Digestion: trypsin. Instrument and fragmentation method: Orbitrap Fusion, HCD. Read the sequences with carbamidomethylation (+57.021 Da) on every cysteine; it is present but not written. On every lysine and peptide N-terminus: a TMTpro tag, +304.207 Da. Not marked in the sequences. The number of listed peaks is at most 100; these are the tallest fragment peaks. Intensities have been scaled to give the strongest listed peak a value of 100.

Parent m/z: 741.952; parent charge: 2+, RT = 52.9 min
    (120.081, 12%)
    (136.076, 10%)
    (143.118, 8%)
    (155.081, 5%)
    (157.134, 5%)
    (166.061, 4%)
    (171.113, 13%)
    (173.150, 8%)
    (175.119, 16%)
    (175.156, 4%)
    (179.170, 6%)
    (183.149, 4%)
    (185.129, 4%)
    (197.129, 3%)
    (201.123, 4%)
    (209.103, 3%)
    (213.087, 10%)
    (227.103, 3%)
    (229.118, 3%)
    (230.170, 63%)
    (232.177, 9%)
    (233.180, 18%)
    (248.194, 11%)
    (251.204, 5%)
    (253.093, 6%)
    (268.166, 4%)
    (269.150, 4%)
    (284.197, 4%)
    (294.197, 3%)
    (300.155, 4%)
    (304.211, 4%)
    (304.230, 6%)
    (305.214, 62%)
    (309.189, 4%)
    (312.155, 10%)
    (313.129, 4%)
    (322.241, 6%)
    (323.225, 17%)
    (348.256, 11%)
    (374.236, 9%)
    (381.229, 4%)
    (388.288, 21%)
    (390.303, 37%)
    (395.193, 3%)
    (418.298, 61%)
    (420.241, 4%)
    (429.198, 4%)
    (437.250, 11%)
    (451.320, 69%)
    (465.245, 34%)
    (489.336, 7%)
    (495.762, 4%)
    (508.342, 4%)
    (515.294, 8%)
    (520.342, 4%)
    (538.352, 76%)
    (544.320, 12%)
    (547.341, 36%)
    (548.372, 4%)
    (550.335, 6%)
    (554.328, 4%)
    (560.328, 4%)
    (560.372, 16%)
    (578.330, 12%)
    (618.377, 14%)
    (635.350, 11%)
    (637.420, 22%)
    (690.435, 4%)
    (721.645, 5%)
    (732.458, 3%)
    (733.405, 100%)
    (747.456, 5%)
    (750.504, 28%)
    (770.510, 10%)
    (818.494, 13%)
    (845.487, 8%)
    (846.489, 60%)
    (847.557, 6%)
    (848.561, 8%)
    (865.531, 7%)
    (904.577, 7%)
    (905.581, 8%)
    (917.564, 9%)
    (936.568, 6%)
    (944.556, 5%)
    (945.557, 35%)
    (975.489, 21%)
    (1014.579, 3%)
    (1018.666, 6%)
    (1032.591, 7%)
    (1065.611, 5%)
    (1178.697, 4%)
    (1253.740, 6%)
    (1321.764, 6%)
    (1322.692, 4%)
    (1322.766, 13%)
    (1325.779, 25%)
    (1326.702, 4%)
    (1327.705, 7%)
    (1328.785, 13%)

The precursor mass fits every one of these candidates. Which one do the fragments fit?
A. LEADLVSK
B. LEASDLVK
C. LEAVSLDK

Candidate A. Match counts for b and y ions: 14 for A, 8 for B and 9 for C.

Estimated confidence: very strong, 99%
Peak assignments:
y1+ 451.32
y2+ 538.35
y3+ 637.42
y4+ 750.50
y5+ 865.53
y6+ 936.57
y7+ 1065.61
b1+ 418.30
b2+ 547.34
b3+ 618.38
b4+ 733.41
b5+ 846.49
b6+ 945.56
b7+ 1032.59
y2-H2O+ 520.34
b7-H2O+ 1014.58
a1+ 390.30
a5+ 818.49
a6+ 917.56
int. DL-CO 201.12
int. DL 229.12
int. ADL 300.16
int. EADL 429.20
intact tag 305.21